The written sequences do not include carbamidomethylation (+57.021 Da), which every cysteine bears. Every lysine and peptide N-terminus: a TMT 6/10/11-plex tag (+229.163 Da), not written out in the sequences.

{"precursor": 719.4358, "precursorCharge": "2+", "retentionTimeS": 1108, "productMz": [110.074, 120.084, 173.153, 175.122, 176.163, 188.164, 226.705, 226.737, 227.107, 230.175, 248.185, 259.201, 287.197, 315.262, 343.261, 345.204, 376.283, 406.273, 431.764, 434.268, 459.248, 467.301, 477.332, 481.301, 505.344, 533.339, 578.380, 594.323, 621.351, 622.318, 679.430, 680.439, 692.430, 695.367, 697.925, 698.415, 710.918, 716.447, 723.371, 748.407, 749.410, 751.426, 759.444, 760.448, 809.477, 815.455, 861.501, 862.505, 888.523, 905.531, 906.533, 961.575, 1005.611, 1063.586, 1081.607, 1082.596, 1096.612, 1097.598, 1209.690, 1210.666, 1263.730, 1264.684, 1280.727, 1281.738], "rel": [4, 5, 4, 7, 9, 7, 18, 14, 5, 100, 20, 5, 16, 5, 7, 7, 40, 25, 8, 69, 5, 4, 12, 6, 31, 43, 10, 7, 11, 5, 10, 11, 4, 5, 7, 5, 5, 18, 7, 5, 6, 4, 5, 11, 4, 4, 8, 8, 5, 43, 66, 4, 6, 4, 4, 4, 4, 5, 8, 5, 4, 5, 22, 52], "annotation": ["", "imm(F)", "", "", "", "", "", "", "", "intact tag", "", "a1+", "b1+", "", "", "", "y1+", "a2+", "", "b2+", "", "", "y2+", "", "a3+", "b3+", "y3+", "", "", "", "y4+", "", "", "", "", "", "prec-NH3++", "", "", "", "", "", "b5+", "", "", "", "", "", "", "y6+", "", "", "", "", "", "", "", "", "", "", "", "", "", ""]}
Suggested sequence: GFVPETTTK
Certainty: 99%
Mods: only the fixed ones
Molecular formula: C60[13C]8H110N12[15N]2O19
Calculated monoisotopic mass: 1436.8281 Da
Precursor mass error: +20.1 ppm
Explained intensity: 48%
Bonds covered: 7 of 8
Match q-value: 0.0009

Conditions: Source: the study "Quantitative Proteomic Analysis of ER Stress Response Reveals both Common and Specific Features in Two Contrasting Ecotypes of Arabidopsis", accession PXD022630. The sample was taken from Arabidopsis thaliana. Sample details: material: whole seedlings. The protease here was trypsin. Measured on Q Exactive (HCD).